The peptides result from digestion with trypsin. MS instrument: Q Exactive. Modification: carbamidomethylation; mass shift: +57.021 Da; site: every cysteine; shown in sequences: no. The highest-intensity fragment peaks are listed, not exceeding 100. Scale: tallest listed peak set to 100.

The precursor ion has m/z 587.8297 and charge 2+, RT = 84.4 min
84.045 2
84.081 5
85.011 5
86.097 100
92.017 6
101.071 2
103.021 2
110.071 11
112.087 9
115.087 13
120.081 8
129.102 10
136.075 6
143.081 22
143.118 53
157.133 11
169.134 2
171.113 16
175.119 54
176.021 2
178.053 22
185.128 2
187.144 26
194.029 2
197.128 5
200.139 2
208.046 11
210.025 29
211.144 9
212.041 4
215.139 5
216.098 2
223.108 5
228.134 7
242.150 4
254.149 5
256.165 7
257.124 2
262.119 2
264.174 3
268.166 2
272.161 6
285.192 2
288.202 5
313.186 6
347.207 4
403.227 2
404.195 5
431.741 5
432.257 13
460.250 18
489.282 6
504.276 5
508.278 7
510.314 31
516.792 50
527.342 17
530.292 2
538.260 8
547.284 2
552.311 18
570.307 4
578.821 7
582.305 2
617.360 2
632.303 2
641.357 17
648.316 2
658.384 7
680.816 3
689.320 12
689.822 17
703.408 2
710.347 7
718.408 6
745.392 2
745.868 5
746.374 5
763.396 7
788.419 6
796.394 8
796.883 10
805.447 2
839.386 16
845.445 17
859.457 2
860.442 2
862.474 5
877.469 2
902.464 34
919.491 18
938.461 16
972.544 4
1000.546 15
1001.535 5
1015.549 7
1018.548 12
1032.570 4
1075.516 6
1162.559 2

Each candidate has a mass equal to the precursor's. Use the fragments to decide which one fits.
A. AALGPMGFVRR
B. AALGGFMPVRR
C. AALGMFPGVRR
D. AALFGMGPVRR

Candidate B.

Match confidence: 99%
Interpreted peaks: [(86.097, "immonium L/I"), (112.087, "immonium R-NH3"), (115.087, "a_2"), (120.081, "immonium F"), (143.081, "b_2"), (157.133, "int(AL-CO)"), (169.134, "int(PV-CO)"), (175.119, "y_1"), (185.128, "int(AL)"), (197.128, "int(PV)"), (228.134, "int(LGG)"), (242.150, "int(ALG)"), (256.165, "b_3"), (262.119, "int(GGF)"), (285.192, "a_4"), (313.186, "b_4"), (403.227, "y_6 2+"), (431.741, "y_7 2+"), (460.250, "y_8 2+"), (508.278, "y_9-NH3 2+"), (510.314, "y_4-NH3"), (516.792, "y_9 2+"), (527.342, "y_4"), (552.311, "y_10 2+"), (578.821, "p-H2O 2+"), (641.357, "y_5-NH3"), (648.316, "b_7"), (658.384, "y_5"), (788.419, "y_6-NH3"), (805.447, "y_6"), (845.445, "y_7-NH3"), (862.474, "y_7"), (902.464, "y_8-NH3"), (919.491, "y_8"), (972.544, "a_10"), (1000.546, "b_10"), (1015.549, "y_9-NH3"), (1032.570, "y_9")]
Looks chimeric with: GITINTSHVEYDSAVR [z=3] - b_2 171.113, b_3 272.161, y_4 432.257, y_5 547.284, y_6 710.347, y_7 839.386, y_8 938.461, y_9 1075.516